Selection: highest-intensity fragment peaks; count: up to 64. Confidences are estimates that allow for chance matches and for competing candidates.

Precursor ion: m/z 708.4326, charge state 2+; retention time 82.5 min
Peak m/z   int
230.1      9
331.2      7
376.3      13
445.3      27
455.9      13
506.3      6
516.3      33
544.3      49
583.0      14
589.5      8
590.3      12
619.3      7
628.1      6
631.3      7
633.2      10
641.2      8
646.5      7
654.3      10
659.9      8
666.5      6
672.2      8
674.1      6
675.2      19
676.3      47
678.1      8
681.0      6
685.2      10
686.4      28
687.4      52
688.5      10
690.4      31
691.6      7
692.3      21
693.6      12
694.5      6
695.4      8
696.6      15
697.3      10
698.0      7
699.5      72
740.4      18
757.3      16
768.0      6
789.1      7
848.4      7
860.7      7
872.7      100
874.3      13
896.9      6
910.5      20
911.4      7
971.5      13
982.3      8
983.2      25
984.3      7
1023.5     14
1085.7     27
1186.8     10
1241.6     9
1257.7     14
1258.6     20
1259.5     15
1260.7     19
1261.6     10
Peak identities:
ion	m/z
y4	506.3
y5 +K(ac)	676.3
y7 +PV	872.7
y8 +V	971.5
y9 +N	1085.7
b1 +(tmt)-T	331.2
b2 +N	445.3
b3 +V	544.3
b4 +P	641.2
b5 +V	740.4
b6 +K(ac)	910.5
b6++	455.9
b7 +L	1023.5
b9 +FA	1241.6
a3	516.3
p-H2O++	699.5
b6 13C	911.4
Likeliest peptide: (tmt)-TNVPVK(ac)LFAR (confidence 99%)
Modifications: a TMT 6/10/11-plex tag on the N-terminus and acetylation on K6; Formula: C63[13C]4H111N16[15N]O16; Theoretical neutral mass: 1414.8499 Da; Precursor error: +0.5 ppm; Explained intensity: 45%; Protein: RNA-binding protein Raly (RALY, Q9UKM9); Location: 160-169

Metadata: The sample is from Homo sapiens. The sample: material: cells; health: high grade serous ovarian cancer; extract: acetyl-lysine peptide enrichment (acetylome); multiplexed conditions: cell line pairs (platinum-sensitive and resistant), carboplatin 8 h, 24 h or vehicle, plus bridge channel. Protease: trypsin. Acquired on Orbitrap Fusion with CID. Fragment masses are of low resolution, good to about 0.5 m/z.